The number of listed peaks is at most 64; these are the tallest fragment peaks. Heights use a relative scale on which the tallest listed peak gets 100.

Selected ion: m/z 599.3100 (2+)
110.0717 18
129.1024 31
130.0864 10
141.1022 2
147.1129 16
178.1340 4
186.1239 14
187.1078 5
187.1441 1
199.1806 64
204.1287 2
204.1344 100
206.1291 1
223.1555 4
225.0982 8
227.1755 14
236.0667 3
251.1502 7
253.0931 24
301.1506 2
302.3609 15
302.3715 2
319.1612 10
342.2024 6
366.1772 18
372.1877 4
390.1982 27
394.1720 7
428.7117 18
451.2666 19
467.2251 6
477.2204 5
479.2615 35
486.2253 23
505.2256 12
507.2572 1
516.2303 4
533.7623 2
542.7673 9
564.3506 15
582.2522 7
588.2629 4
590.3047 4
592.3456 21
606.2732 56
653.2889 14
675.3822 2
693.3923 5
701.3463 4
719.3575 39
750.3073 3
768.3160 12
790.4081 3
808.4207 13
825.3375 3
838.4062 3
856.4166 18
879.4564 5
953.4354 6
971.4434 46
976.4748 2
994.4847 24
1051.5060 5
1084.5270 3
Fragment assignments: 147.11 is y1 +K, 204.13 is y2 +G, 319.16 is y3 +D, 390.20 is y4 +A, 505.23 is y5 +D, 606.27 is y6 +T, 719.36 is y7 +I, 856.42 is y8 +H, 428.71 is y8(2+), 971.44 is y9 +D, 486.23 is y9(2+), 1084.53 is y10 +I, 542.77 is y10(2+), 227.18 is b2 +LI, 342.20 is b3 +D, 479.26 is b4 +H, 592.35 is b5 +I, 693.39 is b6 +T, 808.42 is b7 +D, 879.46 is b8 +A, 994.48 is b9 +D, 1051.51 is b10 +G, 129.10 is y1-18, 130.09 is y1-17, 186.12 is y2-18, 187.11 is y2-17, 301.15 is y3-18, 372.19 is y4-18, 588.26 is y6-18, 701.35 is y7-18, 838.41 is y8-18, 953.44 is y9-18, 477.22 is y9-18(2+), 533.76 is y10-18(2+), 675.38 is b6-18, 790.41 is b7-18, 976.47 is b9-18, 199.18 is a2, 451.27 is a4, 564.35 is a5, 590.30 is p-18(2+), 223.16 is HI-28 internal, 225.10 is DH-28 internal, 251.15 is HI internal, 253.09 is DH internal, 366.18 is IDH internal, 467.23 is DHIT internal, 110.07 is imm H
Candidate: LIDHITDADGK
How sure: secure, 99%
Mods: none
Formula: C51H84N14O19
Explained intensity: 90%
Cleavages seen: 10 of 10
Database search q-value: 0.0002
Order not shown by the fragments: none

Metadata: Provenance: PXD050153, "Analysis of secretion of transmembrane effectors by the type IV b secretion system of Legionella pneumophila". Sample from Legionella pneumophila. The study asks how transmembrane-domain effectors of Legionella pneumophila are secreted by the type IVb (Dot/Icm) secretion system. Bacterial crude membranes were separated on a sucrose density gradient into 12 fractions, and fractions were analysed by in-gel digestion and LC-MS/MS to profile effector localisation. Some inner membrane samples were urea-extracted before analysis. Digestion of the proteins employed trypsin. Precursors were fragmented using HCD; instrument: Q Exactive.